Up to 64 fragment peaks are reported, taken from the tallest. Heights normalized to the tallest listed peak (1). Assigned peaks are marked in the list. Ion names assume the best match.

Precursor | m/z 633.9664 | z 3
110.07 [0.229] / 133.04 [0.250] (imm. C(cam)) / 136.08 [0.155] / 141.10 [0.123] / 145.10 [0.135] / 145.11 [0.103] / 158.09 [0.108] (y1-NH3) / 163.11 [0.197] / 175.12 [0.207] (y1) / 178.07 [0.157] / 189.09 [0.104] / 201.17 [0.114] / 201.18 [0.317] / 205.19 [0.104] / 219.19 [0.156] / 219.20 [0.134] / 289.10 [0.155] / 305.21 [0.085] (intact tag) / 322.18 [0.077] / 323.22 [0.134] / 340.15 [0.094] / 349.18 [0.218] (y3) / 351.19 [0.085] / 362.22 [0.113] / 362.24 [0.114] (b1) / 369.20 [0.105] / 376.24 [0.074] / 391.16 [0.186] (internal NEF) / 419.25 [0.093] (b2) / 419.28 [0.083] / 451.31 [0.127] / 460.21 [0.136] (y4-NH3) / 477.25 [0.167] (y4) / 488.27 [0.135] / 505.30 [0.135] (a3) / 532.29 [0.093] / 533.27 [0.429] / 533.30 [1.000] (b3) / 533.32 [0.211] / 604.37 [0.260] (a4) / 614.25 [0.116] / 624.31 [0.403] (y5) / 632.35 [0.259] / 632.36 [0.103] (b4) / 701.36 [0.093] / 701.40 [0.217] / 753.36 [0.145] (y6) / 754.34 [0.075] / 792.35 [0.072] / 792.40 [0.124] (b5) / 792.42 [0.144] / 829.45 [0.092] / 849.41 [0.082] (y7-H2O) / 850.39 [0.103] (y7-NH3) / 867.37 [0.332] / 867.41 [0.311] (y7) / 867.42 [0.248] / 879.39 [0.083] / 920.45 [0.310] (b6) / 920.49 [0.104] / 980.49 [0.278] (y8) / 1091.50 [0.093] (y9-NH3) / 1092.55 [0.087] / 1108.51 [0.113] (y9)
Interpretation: [+304.2054]-GGNVC[+57.0215]QINEFQSSR [very high, 99%]
PTMs: an iTRAQ 8-plex tag on the N-terminus and carbamidomethylation on C5
Elemental formula: C71[13C]7H126N25[15N]O27S
Backbone bonds with an ion: 12 of 13
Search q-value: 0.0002
Species: Arachis hypogaea

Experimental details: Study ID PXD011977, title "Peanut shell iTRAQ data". The sample originates from Arachis hypogaea. Recorded for this sample: run type: fraction series; material: shell; extract: high-pH reversed-phase peptide fraction; itraq channels: mixed treatment conditions. Digestion enzyme: trypsin. MS/MS acquired on TripleTOF 5600.